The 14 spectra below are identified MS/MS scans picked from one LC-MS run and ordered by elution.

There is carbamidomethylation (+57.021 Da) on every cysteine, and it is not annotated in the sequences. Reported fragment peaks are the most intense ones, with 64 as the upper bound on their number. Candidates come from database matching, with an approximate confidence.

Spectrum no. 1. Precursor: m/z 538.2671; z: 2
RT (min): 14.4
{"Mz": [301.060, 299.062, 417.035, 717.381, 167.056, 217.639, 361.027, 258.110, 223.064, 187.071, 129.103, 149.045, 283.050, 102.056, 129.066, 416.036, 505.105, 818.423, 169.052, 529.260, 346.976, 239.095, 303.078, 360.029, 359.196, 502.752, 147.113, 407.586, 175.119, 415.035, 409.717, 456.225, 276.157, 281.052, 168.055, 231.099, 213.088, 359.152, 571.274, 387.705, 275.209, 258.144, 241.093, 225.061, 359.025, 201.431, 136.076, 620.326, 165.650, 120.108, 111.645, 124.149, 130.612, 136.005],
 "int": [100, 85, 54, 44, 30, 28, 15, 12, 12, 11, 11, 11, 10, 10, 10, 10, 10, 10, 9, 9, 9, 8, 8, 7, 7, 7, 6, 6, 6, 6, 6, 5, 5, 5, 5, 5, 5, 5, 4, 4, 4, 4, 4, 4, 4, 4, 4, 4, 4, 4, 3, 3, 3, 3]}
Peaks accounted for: 717.381 = y6, 258.110 = b3, 129.103 = y1-H2O, 102.056 = imm(E), 129.066 = b2, 818.423 = y7, 529.260 = precursor-H2O 2+, 359.196 = y6 2+, 502.752 = y9 2+, 147.113 = y1, 409.717 = y7 2+, 359.152 = b4, 275.209 = y2, 620.326 = y5
Proposed peptide: AGETPSEEKK [99%]
Backbone bonds with an ion: 7 of 9

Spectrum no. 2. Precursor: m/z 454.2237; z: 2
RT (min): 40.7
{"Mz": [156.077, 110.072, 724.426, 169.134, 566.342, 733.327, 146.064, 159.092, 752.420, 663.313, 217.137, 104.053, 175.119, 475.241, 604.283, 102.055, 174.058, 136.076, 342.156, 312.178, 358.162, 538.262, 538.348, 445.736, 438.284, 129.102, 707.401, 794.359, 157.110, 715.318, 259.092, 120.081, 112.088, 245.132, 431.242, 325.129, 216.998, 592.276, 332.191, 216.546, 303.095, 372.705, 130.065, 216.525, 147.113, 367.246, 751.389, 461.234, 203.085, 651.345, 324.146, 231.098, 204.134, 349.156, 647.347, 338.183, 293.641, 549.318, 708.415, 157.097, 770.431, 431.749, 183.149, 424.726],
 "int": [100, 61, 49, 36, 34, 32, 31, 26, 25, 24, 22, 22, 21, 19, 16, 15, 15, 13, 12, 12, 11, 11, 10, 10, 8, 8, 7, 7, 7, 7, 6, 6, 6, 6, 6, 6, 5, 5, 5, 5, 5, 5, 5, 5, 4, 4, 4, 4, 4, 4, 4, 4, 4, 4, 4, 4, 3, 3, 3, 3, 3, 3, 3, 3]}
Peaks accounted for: 663.313 = y6, 217.137 = a2, 104.053 = imm(M), 102.055 = imm(E), 129.102 = y1-H2O, 794.359 = y7, 245.132 = b2, 592.276 = y5, 332.191 = y3, 147.113 = y1, 461.234 = y4, 204.134 = y2
Proposed peptide: LMAMEQGK [90%]
Backbone bonds with an ion: 7 of 7

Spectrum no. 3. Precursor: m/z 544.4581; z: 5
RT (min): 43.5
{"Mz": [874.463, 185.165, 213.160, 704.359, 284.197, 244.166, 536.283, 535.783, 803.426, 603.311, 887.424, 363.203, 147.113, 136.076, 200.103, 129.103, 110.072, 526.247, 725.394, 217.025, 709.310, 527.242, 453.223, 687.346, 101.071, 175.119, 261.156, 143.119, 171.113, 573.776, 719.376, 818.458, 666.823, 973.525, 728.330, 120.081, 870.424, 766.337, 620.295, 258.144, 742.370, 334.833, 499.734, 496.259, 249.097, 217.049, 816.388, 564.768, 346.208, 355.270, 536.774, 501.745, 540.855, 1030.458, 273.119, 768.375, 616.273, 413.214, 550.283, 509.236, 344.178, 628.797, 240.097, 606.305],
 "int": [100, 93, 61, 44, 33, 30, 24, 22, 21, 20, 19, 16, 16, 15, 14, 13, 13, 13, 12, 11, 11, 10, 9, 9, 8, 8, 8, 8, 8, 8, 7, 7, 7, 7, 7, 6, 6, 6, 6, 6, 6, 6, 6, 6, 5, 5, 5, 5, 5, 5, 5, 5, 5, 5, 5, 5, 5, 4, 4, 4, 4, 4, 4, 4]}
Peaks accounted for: 887.424 = y8-H2O, 110.072 = imm(H), 526.247 = b9-H2O 2+, 453.223 = y8 2+, 101.071 = imm(Q), 175.119 = y1, 573.776 = y11 2+, 666.823 = y13 2+, 728.330 = b13-H2O 2+, 334.833 = y9 3+, 496.259 = y4, 564.768 = y11-H2O 2+, 501.745 = y9 2+, 540.855 = precursor-H2O 5+, 768.375 = y7, 606.305 = y5-H2O
Proposed peptide: DSHHTLLHQEGMSVGSPHGSQPHSR [90%]
Backbone bonds with an ion: 7 of 24
Probably mixed in: IVAVTGAEAQK/2 at m/z 543.81, with 147.113 = y1, 213.160 = b2, 284.197 = b3, 346.208 = y3, 603.311 = y6, 704.359 = y7, 803.426 = y8, 874.463 = y9, 973.525 = y10

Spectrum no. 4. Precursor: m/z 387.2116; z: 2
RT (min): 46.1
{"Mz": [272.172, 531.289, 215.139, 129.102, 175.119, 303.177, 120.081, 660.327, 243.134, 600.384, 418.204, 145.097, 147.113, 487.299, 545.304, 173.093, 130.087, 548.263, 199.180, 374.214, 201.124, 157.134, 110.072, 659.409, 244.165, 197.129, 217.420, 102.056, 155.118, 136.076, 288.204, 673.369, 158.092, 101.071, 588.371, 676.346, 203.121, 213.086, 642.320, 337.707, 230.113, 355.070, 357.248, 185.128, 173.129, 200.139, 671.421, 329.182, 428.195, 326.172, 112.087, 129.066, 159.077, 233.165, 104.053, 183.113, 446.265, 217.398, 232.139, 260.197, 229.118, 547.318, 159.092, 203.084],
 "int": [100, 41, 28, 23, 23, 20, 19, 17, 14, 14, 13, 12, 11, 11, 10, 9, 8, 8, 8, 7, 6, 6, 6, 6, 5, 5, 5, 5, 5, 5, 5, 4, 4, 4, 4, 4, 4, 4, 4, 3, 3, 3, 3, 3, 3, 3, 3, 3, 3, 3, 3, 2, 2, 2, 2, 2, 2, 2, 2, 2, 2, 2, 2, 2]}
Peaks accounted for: 531.289 = y5, 215.139 = a2, 175.119 = y1, 303.177 = y3, 660.327 = y6, 243.134 = b2, 418.204 = y4, 102.056 = imm(E), 158.092 = y1-NH3, 642.320 = y6-H2O, 112.087 = imm(R-NH3), 232.139 = y2
Proposed peptide: LELDAGR [99%]
Backbone bonds with an ion: 6 of 6

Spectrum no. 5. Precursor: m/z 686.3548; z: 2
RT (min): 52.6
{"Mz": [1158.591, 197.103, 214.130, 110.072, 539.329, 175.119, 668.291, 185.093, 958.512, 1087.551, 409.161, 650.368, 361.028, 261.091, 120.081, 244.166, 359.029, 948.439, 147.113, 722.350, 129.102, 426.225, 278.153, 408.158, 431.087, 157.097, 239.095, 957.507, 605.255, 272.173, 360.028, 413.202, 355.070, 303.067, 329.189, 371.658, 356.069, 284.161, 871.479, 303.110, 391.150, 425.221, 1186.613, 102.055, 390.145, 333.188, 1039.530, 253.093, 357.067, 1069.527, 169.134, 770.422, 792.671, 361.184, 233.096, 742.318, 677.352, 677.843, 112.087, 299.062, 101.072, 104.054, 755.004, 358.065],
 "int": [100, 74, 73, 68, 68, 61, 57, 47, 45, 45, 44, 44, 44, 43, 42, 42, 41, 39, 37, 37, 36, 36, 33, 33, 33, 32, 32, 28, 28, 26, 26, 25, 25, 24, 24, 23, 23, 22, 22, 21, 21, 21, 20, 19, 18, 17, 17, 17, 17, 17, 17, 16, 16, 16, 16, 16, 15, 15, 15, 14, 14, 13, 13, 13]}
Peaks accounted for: 1158.591 = y10, 197.103 = b2-NH3, 214.130 = b2, 175.119 = y1, 650.368 = b6, 948.439 = y8, 722.350 = y6, 102.055 = imm(E), 333.188 = y3, 1039.530 = b9, 677.352 = precursor-H2O 2+, 677.843 = precursor-NH3 2+, 112.087 = imm(R-NH3)
Proposed peptide: GRPLPEPYEASR [90%]
Backbone bonds with an ion: 5 of 11
Probably mixed in: SPVESTTEPPAVR/2 at m/z 685.35, with 185.093 = b2, 284.161 = b3, 413.202 = b4, 539.329 = y5, 957.507 = y9

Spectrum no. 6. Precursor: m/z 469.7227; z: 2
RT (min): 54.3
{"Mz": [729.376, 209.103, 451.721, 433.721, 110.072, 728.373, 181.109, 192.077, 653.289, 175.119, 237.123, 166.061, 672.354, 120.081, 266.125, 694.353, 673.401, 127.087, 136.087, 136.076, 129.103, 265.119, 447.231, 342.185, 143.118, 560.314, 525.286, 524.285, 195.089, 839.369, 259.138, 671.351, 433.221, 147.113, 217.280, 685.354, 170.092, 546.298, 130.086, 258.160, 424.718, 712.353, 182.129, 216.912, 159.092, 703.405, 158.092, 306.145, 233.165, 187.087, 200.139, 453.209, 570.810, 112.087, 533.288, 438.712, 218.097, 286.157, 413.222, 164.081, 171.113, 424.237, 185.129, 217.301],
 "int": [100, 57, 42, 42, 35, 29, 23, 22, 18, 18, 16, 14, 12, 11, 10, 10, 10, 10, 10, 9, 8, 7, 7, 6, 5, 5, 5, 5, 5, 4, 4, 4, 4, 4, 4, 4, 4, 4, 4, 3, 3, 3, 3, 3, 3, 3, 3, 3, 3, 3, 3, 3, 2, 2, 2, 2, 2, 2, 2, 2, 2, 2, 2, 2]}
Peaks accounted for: 653.289 = y5, 175.119 = y1, 136.076 = imm(Y), 839.369 = y6, 258.160 = a2, 159.092 = imm(W), 158.092 = y1-NH3, 453.209 = y3, 112.087 = imm(R-NH3), 286.157 = b2
Proposed peptide: VWAEYDR [90%]
Backbone bonds with an ion: 4 of 6
Probably mixed in: AHGFTFTR/2 at m/z 468.74, with 209.103 = b2, 266.125 = b3, 524.285 = y4, 671.351 = y5, 728.373 = y6

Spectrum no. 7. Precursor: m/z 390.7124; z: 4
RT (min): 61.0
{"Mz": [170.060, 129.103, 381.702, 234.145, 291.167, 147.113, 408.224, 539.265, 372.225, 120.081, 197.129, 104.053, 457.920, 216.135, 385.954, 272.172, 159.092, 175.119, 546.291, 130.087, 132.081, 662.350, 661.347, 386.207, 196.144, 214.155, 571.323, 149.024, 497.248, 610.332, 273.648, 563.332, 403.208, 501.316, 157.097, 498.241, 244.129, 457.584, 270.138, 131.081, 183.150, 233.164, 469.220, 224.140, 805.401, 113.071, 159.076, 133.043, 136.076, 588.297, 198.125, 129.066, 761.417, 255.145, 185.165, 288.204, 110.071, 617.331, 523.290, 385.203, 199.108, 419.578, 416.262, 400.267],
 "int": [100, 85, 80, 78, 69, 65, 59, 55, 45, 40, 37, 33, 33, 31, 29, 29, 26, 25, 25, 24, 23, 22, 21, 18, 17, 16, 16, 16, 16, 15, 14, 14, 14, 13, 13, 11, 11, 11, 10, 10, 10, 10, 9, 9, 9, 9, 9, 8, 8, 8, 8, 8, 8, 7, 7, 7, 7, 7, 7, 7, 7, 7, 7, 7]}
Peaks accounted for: 175.119 = y1, 546.291 = y4, 386.207 = precursor-H2O 4+, 273.648 = y4 2+, 403.208 = y7 2+, 131.081 = a2, 805.401 = y7, 159.076 = b2, 110.071 = imm(H), 617.331 = y5
Proposed peptide: GTPSSLLVSTAPHHR [90%]
Backbone bonds with an ion: 5 of 14

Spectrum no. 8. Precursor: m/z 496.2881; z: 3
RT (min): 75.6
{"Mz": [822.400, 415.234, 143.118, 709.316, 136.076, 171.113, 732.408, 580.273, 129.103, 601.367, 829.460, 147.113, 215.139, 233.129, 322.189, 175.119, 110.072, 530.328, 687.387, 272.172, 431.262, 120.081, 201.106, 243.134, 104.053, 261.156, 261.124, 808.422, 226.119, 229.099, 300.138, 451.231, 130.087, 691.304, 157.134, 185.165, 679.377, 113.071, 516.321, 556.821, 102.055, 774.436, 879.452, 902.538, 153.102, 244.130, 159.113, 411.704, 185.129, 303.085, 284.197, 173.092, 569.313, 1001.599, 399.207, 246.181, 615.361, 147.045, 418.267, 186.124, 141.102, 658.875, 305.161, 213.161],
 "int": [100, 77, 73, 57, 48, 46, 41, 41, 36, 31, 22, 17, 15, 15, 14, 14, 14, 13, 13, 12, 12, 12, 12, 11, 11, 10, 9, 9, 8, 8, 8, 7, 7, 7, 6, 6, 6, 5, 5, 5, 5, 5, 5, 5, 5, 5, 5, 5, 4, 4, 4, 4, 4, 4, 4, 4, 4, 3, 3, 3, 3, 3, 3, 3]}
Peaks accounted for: 143.118 = a2, 171.113 = b2, 129.103 = y1-H2O, 147.113 = y1, 687.387 = y13 2+, 226.119 = GSV-H2O internal, 130.087 = y1-NH3, 556.821 = y10-H2O 2+, 102.055 = imm(E), 774.436 = y7, 902.538 = y8, 153.102 = b2-H2O, 244.130 = GSV internal, 159.113 = y3 2+, 1001.599 = y9, 246.181 = y2, 615.361 = y11 2+, 418.267 = y4, 658.875 = y12 2+
Proposed peptide: LGSVEVKDQITAVK [99%]
Backbone bonds with an ion: 10 of 13
Probably mixed in: YPMAVGLNK/2 at m/z 496.77, with 261.124 = b2, 261.156 = y2, 431.262 = y4, 530.328 = y5, 601.367 = y6, 732.408 = y7, 829.460 = y8

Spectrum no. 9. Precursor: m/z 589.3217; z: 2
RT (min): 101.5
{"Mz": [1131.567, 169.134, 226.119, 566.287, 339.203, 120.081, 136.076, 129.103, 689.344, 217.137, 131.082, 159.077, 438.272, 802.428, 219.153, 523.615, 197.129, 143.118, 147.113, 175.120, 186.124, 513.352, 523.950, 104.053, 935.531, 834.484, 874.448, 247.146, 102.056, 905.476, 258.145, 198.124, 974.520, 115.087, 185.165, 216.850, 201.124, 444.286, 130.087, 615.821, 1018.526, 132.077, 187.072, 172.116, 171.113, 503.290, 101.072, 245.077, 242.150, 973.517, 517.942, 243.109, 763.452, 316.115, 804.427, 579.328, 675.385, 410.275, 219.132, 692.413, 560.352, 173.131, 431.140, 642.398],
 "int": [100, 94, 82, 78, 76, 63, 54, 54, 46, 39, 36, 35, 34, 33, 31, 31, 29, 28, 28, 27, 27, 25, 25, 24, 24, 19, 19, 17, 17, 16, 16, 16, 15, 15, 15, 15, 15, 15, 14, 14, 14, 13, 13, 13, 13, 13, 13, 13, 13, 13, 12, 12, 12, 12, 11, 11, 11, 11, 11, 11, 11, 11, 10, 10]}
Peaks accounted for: 120.081 = imm(F), 175.120 = y1, 935.531 = y9, 834.484 = y8, 101.072 = imm(Q), 243.109 = b2, 763.452 = y7, 579.328 = y5, 675.385 = y6-NH3, 692.413 = y6
Proposed peptide: NQTAALISGFR [90%]
Backbone bonds with an ion: 6 of 10

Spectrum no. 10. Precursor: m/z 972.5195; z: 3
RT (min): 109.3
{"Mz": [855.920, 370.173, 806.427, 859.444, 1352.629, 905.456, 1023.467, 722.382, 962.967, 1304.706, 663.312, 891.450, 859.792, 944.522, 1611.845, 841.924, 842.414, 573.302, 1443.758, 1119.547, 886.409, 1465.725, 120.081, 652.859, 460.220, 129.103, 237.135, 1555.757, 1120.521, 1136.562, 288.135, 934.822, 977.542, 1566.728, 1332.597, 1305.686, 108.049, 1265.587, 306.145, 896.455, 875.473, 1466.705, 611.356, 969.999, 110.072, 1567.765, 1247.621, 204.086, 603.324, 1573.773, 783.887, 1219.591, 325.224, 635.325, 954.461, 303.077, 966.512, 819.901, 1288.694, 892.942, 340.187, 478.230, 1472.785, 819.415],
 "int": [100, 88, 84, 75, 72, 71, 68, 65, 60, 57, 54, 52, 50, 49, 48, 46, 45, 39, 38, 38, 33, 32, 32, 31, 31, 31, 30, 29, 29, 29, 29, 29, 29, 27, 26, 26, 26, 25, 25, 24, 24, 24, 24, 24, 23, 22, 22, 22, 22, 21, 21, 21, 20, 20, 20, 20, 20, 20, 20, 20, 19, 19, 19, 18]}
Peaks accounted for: 806.427 = y16 2+, 722.382 = y14 2+, 1304.706 = b12, 1611.845 = y16, 1443.758 = y14, 1119.547 = y11, 652.859 = b12 2+, 129.103 = y1-H2O, 237.135 = y5-H2O 2+, 934.822 = y27 3+, 977.542 = b9, 875.473 = y9, 969.999 = y19 2+, 1247.621 = y12, 603.324 = b11 2+, 325.224 = PVK internal, 966.512 = precursor-H2O 3+, 1288.694 = y25 2+, 340.187 = b3, 1472.785 = b14
Proposed peptide: IPEPVKNQAPMVPAPVKDEGPMVSASVK [90%]
Backbone bonds with an ion: 9 of 27

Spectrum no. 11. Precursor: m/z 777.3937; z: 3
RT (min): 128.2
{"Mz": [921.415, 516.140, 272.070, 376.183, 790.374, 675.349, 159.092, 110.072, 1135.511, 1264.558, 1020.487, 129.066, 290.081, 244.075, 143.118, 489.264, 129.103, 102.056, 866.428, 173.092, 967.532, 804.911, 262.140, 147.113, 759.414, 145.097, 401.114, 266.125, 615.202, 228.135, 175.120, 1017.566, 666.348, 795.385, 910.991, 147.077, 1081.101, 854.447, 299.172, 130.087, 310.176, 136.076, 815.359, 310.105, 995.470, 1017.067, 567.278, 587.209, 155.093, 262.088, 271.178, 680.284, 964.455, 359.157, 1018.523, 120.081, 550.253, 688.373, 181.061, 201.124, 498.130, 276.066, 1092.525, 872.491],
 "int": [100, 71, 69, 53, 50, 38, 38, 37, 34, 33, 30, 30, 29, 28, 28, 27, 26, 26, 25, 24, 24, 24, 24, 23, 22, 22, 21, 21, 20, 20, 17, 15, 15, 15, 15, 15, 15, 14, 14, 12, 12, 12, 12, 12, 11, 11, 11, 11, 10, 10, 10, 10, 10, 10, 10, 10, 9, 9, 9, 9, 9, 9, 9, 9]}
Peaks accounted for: 159.092 = imm(W), 110.072 = imm(H), 129.103 = y1-H2O, 102.056 = imm(E), 262.140 = y2, 147.113 = y1, 266.125 = b2, 666.348 = y11 2+, 130.087 = y1-NH3, 815.359 = b7, 1018.523 = y8, 120.081 = imm(F), 1092.525 = b19 2+
Proposed peptide: HQAFMAELAANKDWLDKVDK [90%]
Backbone bonds with an ion: 6 of 19
Probably mixed in: ECEDVMDWINDK/2 at m/z 777.32, with 290.081 = b2, 376.183 = y3, 489.264 = y4, 675.349 = y5, 790.374 = y6, 921.415 = y7, 1020.487 = y8, 1135.511 = y9, 1264.558 = y10

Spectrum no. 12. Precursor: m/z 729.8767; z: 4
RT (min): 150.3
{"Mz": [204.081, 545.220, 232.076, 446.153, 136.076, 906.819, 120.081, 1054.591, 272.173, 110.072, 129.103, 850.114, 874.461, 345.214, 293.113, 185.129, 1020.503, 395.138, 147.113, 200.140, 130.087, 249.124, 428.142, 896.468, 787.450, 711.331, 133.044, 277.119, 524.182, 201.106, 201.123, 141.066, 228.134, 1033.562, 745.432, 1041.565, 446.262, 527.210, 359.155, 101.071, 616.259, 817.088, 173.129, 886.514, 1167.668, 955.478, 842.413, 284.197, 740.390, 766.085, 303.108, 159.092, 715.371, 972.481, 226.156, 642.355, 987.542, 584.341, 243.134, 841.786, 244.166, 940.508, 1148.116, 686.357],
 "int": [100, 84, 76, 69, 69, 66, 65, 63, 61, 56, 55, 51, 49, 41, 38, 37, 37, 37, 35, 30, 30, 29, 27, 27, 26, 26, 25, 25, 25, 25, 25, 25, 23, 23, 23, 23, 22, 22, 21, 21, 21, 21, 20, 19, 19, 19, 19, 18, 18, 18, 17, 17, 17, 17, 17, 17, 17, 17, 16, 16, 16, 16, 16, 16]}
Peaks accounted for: 204.081 = a2, 232.076 = b2, 136.076 = imm(Y), 1054.591 = y10, 110.072 = imm(H), 129.103 = y1-H2O, 345.214 = y3, 395.138 = b3, 147.113 = y1, 130.087 = y1-NH3, 133.044 = a1, 524.182 = b4, 446.262 = y4, 101.071 = imm(Q), 1167.668 = y11, 284.197 = LIG internal, 159.092 = imm(W), 584.341 = y11 2+
Proposed peptide: CAYEVTQANGKWEVLIGSTHILTPTK [90%]
Backbone bonds with an ion: 8 of 25

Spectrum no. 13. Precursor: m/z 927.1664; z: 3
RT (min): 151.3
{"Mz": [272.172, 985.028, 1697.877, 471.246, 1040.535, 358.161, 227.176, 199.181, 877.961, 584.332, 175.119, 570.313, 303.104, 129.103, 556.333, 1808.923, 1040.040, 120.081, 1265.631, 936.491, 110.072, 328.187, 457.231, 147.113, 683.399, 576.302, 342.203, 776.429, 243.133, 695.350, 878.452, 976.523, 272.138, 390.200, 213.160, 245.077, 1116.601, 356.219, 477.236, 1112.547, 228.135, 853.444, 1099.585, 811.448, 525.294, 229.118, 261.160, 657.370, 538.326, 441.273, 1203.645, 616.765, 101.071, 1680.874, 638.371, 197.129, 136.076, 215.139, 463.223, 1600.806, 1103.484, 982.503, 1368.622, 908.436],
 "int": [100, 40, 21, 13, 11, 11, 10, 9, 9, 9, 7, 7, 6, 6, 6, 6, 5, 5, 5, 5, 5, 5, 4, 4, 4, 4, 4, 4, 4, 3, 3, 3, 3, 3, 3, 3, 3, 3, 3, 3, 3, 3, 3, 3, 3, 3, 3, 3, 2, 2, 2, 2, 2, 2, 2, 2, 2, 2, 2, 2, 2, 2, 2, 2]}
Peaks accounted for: 272.172 = y2, 985.028 = y17 2+, 471.246 = b4, 1040.535 = y18-NH3 2+, 358.161 = LED internal, 227.176 = b2, 199.181 = a2, 584.332 = b5, 175.119 = y1, 556.333 = a5, 1040.040 = y18-H2O 2+, 936.491 = y16 2+, 328.187 = DLV internal, 457.231 = EDLV internal, 683.399 = b6, 342.203 = IID internal, 776.429 = y6, 243.133 = LE internal, 976.523 = y17-NH3 2+, 213.160 = LV internal, 245.077 = ED internal, 1116.601 = y9, 356.219 = b3, 228.135 = VQ internal, 1099.585 = y9-NH3, 811.448 = b7, 229.118 = DL internal, 1203.645 = y10, 101.071 = imm(Q), 197.129 = TI-H2O internal, 136.076 = imm(Y), 215.139 = TI internal
Proposed peptide: LLEDLVQPPTITQQSPKDYIIDPR [99%]
Backbone bonds with an ion: 12 of 23

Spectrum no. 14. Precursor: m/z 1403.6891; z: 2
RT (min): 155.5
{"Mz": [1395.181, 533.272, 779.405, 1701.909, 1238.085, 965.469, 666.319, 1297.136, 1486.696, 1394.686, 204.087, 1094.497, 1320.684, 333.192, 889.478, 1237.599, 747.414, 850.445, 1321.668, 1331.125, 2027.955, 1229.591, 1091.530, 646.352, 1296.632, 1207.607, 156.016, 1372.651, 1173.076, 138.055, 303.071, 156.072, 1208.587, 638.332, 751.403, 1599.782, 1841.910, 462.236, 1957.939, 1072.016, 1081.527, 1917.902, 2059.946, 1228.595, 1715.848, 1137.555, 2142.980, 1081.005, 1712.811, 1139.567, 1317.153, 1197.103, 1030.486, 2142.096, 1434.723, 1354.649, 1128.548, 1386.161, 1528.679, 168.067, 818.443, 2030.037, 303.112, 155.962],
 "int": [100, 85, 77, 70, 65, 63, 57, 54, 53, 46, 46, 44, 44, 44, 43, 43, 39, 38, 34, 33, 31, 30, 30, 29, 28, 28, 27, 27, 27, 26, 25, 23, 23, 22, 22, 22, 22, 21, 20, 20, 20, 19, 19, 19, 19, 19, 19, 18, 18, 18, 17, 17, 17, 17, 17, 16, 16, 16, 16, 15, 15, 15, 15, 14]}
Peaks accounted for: 1395.181 = precursor-NH3 2+, 533.272 = y4, 779.405 = b7, 965.469 = b9, 666.319 = b6, 1297.136 = y24 2+ 13C, 1486.696 = y14, 1394.686 = precursor-H2O 2+, 1094.497 = b10, 1320.684 = b12, 333.192 = y2, 889.478 = y8, 1237.599 = b24 2+, 747.414 = y6, 850.445 = b8, 2027.955 = y19, 1091.530 = y10, 646.352 = y5, 1296.632 = y24 2+, 1207.607 = b11, 1372.651 = y13, 1173.076 = b23 2+, 1599.782 = y15, 1841.910 = y17, 462.236 = y3, 1072.016 = b21-H2O 2+, 1917.902 = b18, 2059.946 = b20, 1228.595 = y11, 1715.848 = b16, 1137.555 = b22 2+, 2142.980 = b21-H2O, 1081.005 = b21 2+, 1139.567 = y21 2+, 1030.486 = b20 2+, 1434.723 = b13, 1354.649 = y13-H2O, 1128.548 = b22-H2O 2+, 818.443 = y7
Proposed peptide: VDTVNHLADELINSGHSDAATIAEWK [99%]
Backbone bonds with an ion: 19 of 25

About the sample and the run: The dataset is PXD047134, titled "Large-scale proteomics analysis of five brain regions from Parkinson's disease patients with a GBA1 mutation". Sample organism: Homo sapiens. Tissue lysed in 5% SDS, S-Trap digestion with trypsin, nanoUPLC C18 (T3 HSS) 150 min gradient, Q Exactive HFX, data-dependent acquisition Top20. Experimental condition: material: brain tissue; clinical group: idiopathic Parkinson's disease. Digest: trypsin. Fragmentation = HCD.